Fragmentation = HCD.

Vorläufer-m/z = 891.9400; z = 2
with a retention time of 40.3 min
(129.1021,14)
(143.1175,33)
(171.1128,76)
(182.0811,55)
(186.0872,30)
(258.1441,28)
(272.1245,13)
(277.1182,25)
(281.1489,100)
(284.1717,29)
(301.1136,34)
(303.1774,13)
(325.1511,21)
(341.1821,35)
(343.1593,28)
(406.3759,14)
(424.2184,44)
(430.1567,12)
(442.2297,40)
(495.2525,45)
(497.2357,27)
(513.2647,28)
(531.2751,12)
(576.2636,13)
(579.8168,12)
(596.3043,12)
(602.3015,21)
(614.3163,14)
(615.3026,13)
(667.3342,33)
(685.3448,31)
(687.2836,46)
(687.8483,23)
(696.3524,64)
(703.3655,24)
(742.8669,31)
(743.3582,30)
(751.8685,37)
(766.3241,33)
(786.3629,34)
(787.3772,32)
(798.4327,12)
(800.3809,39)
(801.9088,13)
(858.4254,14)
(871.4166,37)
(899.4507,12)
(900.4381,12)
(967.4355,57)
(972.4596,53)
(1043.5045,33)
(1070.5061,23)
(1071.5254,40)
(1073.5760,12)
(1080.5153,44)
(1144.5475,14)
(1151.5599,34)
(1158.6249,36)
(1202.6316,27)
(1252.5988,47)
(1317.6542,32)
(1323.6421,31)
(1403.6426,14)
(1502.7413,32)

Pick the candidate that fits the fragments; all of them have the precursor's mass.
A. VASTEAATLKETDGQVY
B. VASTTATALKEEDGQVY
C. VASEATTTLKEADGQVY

VASTTATALKEEDGQVY, candidate B. Matched b and y ions by option: 9 for A, 17 for B and 9 for C.

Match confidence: very high
Ion assignments:
- 281.15: y2
- 171.11: b2
- 967.44: y8
- 182.08: y1
- 1252.60: y11
- 1080.52: y9
- 442.23: b5-H2O
- 751.87: b15++
- 341.18: b4-H2O
- 1151.56: y10
- 301.11: internal-DGQ
- 143.12: a2
- 1317.65: b13
- 1502.74: b15
- 742.87: b15-H2O++
- 685.34: b8-H2O
- 1323.64: y12
- 743.36: b15-NH3++
- 186.09: internal-GQ
- 258.14: b3
- 513.26: b6-H2O
- 1202.63: b12
- 703.37: b8
- 687.85: b14++
- 614.32: b7-H2O
- 1073.58: b11
- 430.16: internal-EDGQ
- 531.28: b6
- 798.43: b9-H2O